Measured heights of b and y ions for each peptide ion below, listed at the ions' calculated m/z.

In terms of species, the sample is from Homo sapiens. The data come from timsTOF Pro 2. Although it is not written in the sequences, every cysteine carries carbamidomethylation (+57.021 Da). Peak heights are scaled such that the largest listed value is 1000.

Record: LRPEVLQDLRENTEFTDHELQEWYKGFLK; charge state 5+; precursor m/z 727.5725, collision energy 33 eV
Peak: 378.226 / 1000 y6^2+
Peak: 464.287 / 734 y4
Peak: 471.266 / 786 y7^2+
Peak: 532.809 / 659 b9^2+
Peak: 535.787 / 584 y8^2+
Peak: 592.382 / 468 y5
Peak: 595.356 / 982 b5
Peak: 656.358 / 237 y10^2+
Peak: 708.440 / 555 b6
Peak: 720.880 / 491 y11^2+
Peak: 755.445 / 555 y6
Peak: 789.409 / 734 y12^2+
Peak: 846.923 / 231 y13^2+
Peak: 847.447 / 682 b14^2+
Peak: 897.446 / 601 y14^2+
Peak: 941.524 / 156 y7
Peak: 951.526 / 665 b8
Peak: 970.981 / 399 y15^2+
Peak: 971.505 / 572 b16^2+
Peak: 1070.567 / 538 y8
Peak: 1198.625 / 312 y9

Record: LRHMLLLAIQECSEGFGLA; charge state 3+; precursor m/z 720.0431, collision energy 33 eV
Peak: 474.794 / 518 b8^2+
Peak: 531.336 / 689 b9^2+
Peak: 595.366 / 360 b10^2+
Peak: 739.902 / 634 b12^2+
Peak: 764.460 / 537 b6
Peak: 876.450 / 890 b15^2+
Peak: 877.544 / 512 b7
Peak: 948.581 / 421 b8
Peak: 949.984 / 524 b16^2+
Peak: 978.495 / 1000 b17^2+
Peak: 1035.037 / 530 b18^2+
Peak: 1061.665 / 665 b9
Peak: 1097.457 / 542 y10
Peak: 1318.766 / 299 b11

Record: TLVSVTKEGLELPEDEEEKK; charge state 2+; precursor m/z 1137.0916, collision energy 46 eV
Peak: 275.208 / 825 y2
Peak: 601.356 / 413 b6
Peak: 662.336 / 437 y5
Peak: 858.493 / 1000 b8
Peak: 1003.458 / 381 y8
Peak: 1116.542 / 532 y9
Peak: 1270.725 / 571 b12

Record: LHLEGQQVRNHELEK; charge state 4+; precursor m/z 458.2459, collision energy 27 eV
Peak: 251.150 / 686 b2
Peak: 276.155 / 853 y2
Peak: 364.234 / 692 b3
Peak: 389.239 / 545 y3
Peak: 463.246 / 762 y7^2+
Peak: 493.277 / 818 b4
Peak: 518.282 / 587 y4
Peak: 576.810 / 909 y9^2+
Peak: 640.839 / 818 y10^2+
Peak: 655.341 / 881 y5
Peak: 669.350 / 741 y11^2+
Peak: 678.357 / 539 b6
Peak: 733.871 / 1000 y12^2+
Peak: 769.384 / 560 y6
Peak: 790.413 / 531 y13^2+
Peak: 925.485 / 650 y7
Peak: 1152.612 / 238 y9
Peak: 1175.628 / 203 b10

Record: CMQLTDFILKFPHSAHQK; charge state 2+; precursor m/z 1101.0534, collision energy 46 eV
Peak: 707.358 / 130 y6
Peak: 804.411 / 1000 y7
Peak: 951.480 / 961 y8
Peak: 1079.574 / 636 y9
Peak: 1192.659 / 649 y10
Peak: 1452.811 / 714 y12

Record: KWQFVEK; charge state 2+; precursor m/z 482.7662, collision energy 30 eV
Peak: 276.155 / 727 y2
Peak: 315.182 / 523 b2
Peak: 375.224 / 320 y3
Peak: 443.240 / 436 b3
Peak: 522.292 / 576 y4
Peak: 590.309 / 401 b4
Peak: 650.351 / 506 y5
Peak: 689.377 / 302 b5
Peak: 818.420 / 512 b6
Peak: 836.430 / 1000 y6